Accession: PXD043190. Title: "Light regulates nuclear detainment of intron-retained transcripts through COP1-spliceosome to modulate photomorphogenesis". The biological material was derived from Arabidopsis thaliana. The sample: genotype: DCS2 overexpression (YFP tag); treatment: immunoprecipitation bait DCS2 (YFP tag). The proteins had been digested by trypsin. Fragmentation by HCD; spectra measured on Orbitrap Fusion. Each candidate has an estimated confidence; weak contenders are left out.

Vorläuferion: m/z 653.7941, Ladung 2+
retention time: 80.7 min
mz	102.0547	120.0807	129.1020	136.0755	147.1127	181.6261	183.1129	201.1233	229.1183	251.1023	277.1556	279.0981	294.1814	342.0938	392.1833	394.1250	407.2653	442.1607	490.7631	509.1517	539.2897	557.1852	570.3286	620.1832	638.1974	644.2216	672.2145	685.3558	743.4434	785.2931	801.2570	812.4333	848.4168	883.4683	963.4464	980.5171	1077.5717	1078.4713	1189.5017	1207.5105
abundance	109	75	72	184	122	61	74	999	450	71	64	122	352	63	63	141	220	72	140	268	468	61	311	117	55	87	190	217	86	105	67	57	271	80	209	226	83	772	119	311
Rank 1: VEDDYDYLFK
ID confidence: high, 99%
Monoisotopic mass: 1305.5765 Da
Precursor mass error: -2.2 ppm
Share of listed intensity explained: 74%
Backbone bonds with an ion: 9 of 9
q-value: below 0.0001
Neutral mass: 1305.574 Da
Identified fragments:
- imm. E, 102.0547
- imm. F, 120.0807
- y1-H2O, 129.1020
- imm. Y, 136.0755
- y1, 147.1127
- a2, 201.1233
- b2, 229.1183
- int(DY-CO), 251.1023
- y2-NH3, 277.1556
- int(DY), 279.0981
- y2, 294.1814
- int(DYL), 392.1833
- int(DDY), 394.1250
- y3, 407.2653
- int(YDY), 442.1607
- int(DDYD), 509.1517
- int(DYDY), 557.1852
- y4, 570.3286
- y5, 685.3558
- y6, 848.4168
- y7, 963.4464
- y8, 1078.4713
- y9-H2O, 1189.5017
- y9, 1207.5105